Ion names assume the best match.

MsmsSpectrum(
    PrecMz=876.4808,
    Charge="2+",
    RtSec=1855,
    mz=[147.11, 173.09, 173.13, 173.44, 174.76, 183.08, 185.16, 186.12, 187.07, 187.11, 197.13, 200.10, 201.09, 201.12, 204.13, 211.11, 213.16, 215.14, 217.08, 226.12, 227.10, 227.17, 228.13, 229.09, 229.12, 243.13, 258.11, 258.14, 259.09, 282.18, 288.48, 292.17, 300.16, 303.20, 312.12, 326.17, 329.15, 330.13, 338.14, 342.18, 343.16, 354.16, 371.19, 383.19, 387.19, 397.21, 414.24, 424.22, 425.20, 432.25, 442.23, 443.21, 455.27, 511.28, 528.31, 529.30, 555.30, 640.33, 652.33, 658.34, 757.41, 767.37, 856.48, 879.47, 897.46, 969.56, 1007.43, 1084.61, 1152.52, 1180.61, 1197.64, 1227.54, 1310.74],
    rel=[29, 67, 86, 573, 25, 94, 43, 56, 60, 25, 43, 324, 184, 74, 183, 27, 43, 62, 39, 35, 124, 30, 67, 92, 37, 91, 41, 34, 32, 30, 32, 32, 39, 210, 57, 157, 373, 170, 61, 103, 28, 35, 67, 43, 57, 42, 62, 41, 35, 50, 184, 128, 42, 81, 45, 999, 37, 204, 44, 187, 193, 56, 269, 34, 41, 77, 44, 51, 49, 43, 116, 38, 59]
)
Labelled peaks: y1 147.11; b2-NH3 183.08; int IV-CO 185.16; y2-H2O 186.12; y2-NH3 187.11; b2 200.10; int VE-CO 201.12; y2 204.13; int VE-H2O 211.11; int IV 213.16; int EL-CO 215.14; int EP 227.10; int LI 227.17; int IN 228.13; int NN 229.09; int VE 229.12; int EL 243.13; int QE 258.11; y3 303.20; b3-NH3 312.12; int VEP 326.17; b3 329.15; int INN 342.18; int QEL 371.19; int PEVG 383.19; y4-H2O 414.24; b4-H2O 424.22; b4-NH3 425.20; y4 432.25; b4 442.23; y5-H2O 511.28; y5 529.30; y6-H2O 640.33; b6-NH3 652.33; y6 658.34; y7 757.41; y8 856.48; y9 969.56; y11-NH3 1180.61; y11 1197.64; y12 1310.74
ID: AQELINNIVVEPEVGK - 0.99
Theoretical neutral mass: 1750.9465 Da
Intensity explained: 69%
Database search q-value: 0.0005
Protein's organism: Clostridioides difficile
Measured neutral mass: 1750.947 Da
Residues the ladder does not order: A1-Q2

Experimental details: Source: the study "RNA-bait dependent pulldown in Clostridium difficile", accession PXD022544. In terms of species, the sample is from Clostridioides difficile 630. Sample conditions: strain: 630; material: cell lysate; extract: RNA-bait pull-down eluate (streptavidin beads). Digestion: trypsin. Peptides were fragmented with HCD and the spectra were recorded on Orbitrap Fusion.